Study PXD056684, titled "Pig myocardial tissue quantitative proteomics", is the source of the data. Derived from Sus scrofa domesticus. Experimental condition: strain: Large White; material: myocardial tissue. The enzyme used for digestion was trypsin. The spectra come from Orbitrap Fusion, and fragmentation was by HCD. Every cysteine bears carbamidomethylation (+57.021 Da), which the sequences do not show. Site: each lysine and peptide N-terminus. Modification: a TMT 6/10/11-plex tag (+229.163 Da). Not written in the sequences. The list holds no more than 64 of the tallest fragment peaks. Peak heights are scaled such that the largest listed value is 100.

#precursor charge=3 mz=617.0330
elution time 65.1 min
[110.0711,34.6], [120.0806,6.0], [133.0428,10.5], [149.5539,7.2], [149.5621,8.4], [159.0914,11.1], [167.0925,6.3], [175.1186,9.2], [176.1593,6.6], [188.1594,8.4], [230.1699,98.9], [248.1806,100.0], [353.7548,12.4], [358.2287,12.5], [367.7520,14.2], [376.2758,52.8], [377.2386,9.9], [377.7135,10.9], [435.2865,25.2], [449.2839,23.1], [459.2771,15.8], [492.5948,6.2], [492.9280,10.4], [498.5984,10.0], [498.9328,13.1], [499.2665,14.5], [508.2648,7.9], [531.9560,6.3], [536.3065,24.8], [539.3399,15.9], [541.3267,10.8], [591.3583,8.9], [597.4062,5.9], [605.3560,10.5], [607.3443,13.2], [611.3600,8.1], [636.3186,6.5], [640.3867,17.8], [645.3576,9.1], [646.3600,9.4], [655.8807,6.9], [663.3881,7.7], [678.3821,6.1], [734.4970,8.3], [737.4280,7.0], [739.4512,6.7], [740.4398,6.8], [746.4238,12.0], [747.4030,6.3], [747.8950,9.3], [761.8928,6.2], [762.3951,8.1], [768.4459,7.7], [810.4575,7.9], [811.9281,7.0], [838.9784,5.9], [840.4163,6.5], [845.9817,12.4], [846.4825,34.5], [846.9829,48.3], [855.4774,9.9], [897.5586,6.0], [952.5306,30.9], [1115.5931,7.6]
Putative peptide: FKYPSQTYK
Estimated probability: 99%
Calculated mass: 1848.0754 Da
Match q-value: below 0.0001
Observed mass: 1848.077 Da
Order not fixed by the main ion series: none
Marked peaks:
120.0806 → imm(F)
230.1699 → cleaved tag
367.7520 → b2²⁺
376.2758 → y1
377.2386 → b1
449.2839 → b3²⁺
539.3399 → y2
541.3267 → b5²⁺
605.3560 → b6²⁺
611.3600 → p-NH3³⁺
640.3867 → y3
655.8807 → b7²⁺
734.4970 → b2
768.4459 → y4
855.4774 → y5
897.5586 → b3
952.5306 → y6
1115.5931 → y7